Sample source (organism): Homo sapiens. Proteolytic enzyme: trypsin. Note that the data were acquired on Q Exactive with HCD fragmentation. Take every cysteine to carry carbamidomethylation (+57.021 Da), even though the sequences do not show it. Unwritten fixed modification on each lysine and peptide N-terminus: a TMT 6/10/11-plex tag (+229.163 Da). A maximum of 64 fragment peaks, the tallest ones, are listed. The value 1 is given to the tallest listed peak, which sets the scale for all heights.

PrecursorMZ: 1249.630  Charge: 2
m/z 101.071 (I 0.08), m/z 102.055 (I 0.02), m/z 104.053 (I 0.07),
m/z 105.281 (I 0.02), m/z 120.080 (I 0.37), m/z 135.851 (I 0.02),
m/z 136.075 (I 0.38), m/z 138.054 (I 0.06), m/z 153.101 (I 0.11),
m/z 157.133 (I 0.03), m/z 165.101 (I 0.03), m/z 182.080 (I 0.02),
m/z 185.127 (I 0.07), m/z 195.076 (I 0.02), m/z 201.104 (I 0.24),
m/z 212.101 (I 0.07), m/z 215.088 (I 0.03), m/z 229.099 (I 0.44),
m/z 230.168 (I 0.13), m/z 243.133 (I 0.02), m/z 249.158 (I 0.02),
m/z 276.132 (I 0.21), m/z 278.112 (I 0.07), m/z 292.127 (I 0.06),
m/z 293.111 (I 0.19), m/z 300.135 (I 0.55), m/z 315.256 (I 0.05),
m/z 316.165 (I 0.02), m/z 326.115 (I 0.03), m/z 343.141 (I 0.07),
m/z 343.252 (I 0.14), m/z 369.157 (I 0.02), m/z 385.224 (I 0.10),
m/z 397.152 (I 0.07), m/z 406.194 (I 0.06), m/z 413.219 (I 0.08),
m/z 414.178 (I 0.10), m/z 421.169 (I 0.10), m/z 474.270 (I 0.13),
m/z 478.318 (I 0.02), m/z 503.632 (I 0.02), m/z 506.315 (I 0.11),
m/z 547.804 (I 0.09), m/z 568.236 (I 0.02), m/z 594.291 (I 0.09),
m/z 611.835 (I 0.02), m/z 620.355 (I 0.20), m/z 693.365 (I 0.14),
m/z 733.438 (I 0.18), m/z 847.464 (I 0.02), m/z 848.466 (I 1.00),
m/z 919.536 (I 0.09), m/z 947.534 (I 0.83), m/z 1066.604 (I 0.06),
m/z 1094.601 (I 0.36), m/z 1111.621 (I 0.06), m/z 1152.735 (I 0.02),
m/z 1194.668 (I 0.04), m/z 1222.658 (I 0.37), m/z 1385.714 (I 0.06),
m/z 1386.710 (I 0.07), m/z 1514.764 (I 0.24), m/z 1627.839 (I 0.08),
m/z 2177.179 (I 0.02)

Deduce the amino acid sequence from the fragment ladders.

Precursor neutral mass is 2497.245 Da (m/z 1249.630, charge state 2+).

Reading the b ions from the N-terminus, with a proton (1.007) as the start:
b1 343.252: +342.245 = L/I with the terminal +229.16
b2 506.315: +163.063 = Y
b3 620.355: +114.040 = N
b4 733.438: +113.083 = L/I
b5 848.466: +115.028 = D
b6 947.534: +99.068 = V
b7 1094.601: +147.067 = F
b8 1222.658: +128.057 = Q
b9 1385.714: +163.056 = Y
b10 1514.764: +129.050 = E
b11 1627.839: +113.075 = L/I
From: last b ion; to: whole peptide (MH+ - H2O); difference: 852.40 = a gap, not read here

Result: LYNLDVFQYEL[852.40], incomplete where a mass is shown. L is written for L/I.

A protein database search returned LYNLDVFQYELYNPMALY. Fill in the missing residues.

YNPMALY weighs 852.384, for the gap of 852.40.
Total: 2497.244 Da calculated, 2497.245 Da from the precursor.

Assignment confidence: 99%
Peak assignments: 101.07 = imm. Q, 102.06 = imm. E, 104.05 = imm. M, 120.08 = imm. F, 136.08 = imm. Y, 157.13 = int AL-CO, 182.08 = y1, 185.13 = int AL, 201.10 = int PM-CO, 212.10 = int NP, 229.10 = int PM, 230.17 = intact tag, 243.13 = int EL, 276.13 = int FQ, 278.11 = int YN, 292.13 = int QY, 293.11 = int YE, 300.14 = int PMA, 315.26 = a1, 316.17 = int MAL, 343.14 = int NPM, 343.25 = b1, 406.19 = int YEL, 413.22 = int PMAL, 414.18 = int NPMA, 421.17 = int QYE, 478.32 = a2, 506.32 = b2, 568.24 = int FQYE, 594.29 = y5, 620.36 = b3, 733.44 = b4, 848.47 = b5, 919.54 = a6, 947.53 = b6, 1066.60 = a7, 1094.60 = b7, 1194.67 = a8, 1222.66 = b8, 1385.71 = b9, 1386.71 = b9+i, 1514.76 = b10, 1627.84 = b11